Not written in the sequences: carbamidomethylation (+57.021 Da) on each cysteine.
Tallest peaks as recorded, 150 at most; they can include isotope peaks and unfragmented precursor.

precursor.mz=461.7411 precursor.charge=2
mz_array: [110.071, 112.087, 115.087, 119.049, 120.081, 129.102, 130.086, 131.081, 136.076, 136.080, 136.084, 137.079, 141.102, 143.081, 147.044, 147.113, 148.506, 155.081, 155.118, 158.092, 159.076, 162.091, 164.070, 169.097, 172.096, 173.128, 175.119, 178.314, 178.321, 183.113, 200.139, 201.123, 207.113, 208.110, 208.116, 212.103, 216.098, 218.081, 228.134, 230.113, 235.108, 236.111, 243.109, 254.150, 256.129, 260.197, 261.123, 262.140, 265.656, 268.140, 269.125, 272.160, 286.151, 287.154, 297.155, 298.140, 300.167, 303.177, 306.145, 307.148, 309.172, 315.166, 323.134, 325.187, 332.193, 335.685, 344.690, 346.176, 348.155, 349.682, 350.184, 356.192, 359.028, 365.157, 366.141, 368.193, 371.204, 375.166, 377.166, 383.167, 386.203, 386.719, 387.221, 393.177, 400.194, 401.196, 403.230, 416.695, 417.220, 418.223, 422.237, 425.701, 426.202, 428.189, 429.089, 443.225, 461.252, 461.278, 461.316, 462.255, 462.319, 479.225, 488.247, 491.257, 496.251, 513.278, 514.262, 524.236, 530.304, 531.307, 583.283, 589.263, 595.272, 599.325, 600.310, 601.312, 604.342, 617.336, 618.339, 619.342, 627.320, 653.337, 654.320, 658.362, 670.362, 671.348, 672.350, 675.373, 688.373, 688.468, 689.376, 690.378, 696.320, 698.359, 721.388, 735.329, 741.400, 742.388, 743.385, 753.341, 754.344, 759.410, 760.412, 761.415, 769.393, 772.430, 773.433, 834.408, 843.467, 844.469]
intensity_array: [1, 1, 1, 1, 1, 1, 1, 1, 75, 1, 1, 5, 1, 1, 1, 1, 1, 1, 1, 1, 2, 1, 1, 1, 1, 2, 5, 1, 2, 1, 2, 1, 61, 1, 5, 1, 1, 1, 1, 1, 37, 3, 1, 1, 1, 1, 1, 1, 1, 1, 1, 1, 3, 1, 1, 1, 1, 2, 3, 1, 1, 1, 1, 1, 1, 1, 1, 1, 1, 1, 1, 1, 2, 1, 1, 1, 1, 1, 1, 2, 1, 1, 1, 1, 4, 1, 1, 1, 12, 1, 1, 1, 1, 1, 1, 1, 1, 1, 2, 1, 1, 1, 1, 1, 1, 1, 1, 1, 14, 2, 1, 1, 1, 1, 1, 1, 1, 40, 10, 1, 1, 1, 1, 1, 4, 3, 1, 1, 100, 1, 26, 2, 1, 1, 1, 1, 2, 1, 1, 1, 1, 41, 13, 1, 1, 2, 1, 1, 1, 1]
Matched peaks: [(112.087, "imm. R-NH3"), (115.087, "internal AA-CO"), (131.081, "internal AS-CO"), (136.076, "imm. Y"), (137.079, "imm. Y M+1"), (143.081, "internal AA"), (158.092, "y1-NH3+"), (159.076, "internal AS"), (173.128, "internal SL-CO"), (175.119, "y1+"), (183.113, "internal SL-H2O"), (201.123, "internal SL"), (207.113, "a2+"), (208.116, "a2+ M+1"), (212.103, "internal AAS-H2O"), (230.113, "internal AAS"), (235.108, "b2+"), (236.111, "b2+ M+1"), (243.109, "internal NQ"), (254.150, "internal ASL-H2O"), (265.656, "y4++"), (272.160, "internal ASL"), (286.151, "y2-NH3+"), (287.154, "y2-NH3+ M+1"), (297.155, "internal SLN-H2O"), (300.167, "y5-H2O++"), (303.177, "y2+"), (306.145, "b3+"), (307.148, "b3+ M+1"), (309.172, "y5++"), (315.166, "internal SLN"), (335.685, "y6-H2O++"), (344.690, "y6++"), (356.192, "internal LNQ"), (371.204, "y7-H2O++"), (375.166, "b4-H2O+"), (386.203, "internal ASLN"), (393.177, "b4+"), (400.194, "y3-NH3+"), (401.196, "y3-NH3+ M+1"), (417.220, "y3+"), (418.223, "y3+ M+1"), (488.247, "b5-H2O+"), (513.278, "y4-NH3+"), (530.304, "y4+"), (531.307, "y4+ M+1"), (599.325, "y5-H2O+"), (600.310, "y5-NH3+"), (601.312, "y5-NH3+ M+1"), (617.336, "y5+"), (618.339, "y5+ M+1"), (619.342, "y5+ M+2"), (670.362, "y6-H2O+"), (671.348, "y6-NH3+"), (672.350, "y6-NH3+ M+1"), (688.373, "y6+"), (689.376, "y6+ M+1"), (690.378, "y6+ M+2"), (741.400, "y7-H2O+"), (742.388, "y7-NH3+"), (743.385, "y7-NH3+ M+1"), (759.410, "y7+"), (760.412, "y7+ M+1"), (761.415, "y7+ M+2")]
Putative IDs:
1. YAASLNQR, probability 99%
PTMs: none
Calculated mass: 921.4668 Da
Bonds covered: 7 of 7
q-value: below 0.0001
Measured neutral mass: 921.468 Da
Residues whose order the peaks leave open: none
Probable second peptide in the scan: NINTVAPAETARK (3+), giving y1+ 147.113, b2+ 228.134, b4+ 443.225, y5+ 604.342, y6+ 675.373, y7+ 772.430, y8+ 843.467

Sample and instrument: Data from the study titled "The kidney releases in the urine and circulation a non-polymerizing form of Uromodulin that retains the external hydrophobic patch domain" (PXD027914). Recorded for this sample: organism: Homo sapiens; method: Orbitrap Fusion Lumos, trypsin digest, EThcD. Proteolytic enzyme: trypsin. Fragmentation: HCD.